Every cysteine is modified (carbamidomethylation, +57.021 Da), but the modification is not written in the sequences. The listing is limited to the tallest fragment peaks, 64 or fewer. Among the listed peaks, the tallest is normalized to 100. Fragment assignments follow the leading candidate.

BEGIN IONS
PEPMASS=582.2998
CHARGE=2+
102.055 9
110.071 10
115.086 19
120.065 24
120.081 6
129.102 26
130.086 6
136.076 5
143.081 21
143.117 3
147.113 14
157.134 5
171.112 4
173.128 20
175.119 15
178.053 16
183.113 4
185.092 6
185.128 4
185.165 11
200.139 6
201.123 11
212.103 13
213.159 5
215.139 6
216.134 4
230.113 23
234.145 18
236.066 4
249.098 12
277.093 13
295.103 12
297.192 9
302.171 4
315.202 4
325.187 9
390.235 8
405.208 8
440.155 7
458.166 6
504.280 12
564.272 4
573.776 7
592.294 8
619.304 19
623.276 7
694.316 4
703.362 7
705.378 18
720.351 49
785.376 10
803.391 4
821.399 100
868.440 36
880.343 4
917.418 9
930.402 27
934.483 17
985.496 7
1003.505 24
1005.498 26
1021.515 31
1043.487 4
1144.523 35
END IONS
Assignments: 175.119: y1 +R, 405.208: y3 +TE, 504.280: y4 +V, 619.304: y5 +D, 720.351: y6 +T, 821.399: y7 +T, 934.483: y8 +L, 1021.515: y9 +S, 143.081: b2 +AA, 230.113: b3 +S, 803.391: y7-H2O, 1003.505: y9-H2O, 212.103: b3-H2O, 325.187: b4-H2O, 115.086: a2, 173.128: SL-CO internal, 183.113: SL-H2O internal, 201.123: SL internal, 215.139: LT internal, 302.171: SLT internal, 102.055: E immonium
Peptide matches:
1. AASLTTDVTER [0.99]
Molecular formula: C47H82N14O20
Mass error: +1.8 ppm
Matched intensity: 48%
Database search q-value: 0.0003
Order not fixed by the main ion series: T9-E10

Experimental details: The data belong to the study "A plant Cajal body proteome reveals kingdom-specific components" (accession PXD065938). Sample: Nicotiana benthamiana. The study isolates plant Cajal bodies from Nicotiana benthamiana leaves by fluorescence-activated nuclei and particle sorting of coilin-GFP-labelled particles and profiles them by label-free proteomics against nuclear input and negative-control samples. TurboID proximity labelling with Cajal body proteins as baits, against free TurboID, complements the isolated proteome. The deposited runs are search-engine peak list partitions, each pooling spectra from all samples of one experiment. Sample details: material: leaf nuclear fractions and isolated Cajal bodies; extract: fluorescence-activated sorted nuclei and particles, crosslink reversed; method: label-free, Orbitrap Exploris 480, top20 HCD; pooled peak list. The enzyme used for digestion was trypsin. Processing: isotope clusters collapsed and converted to charge 1; other peaks left as measured.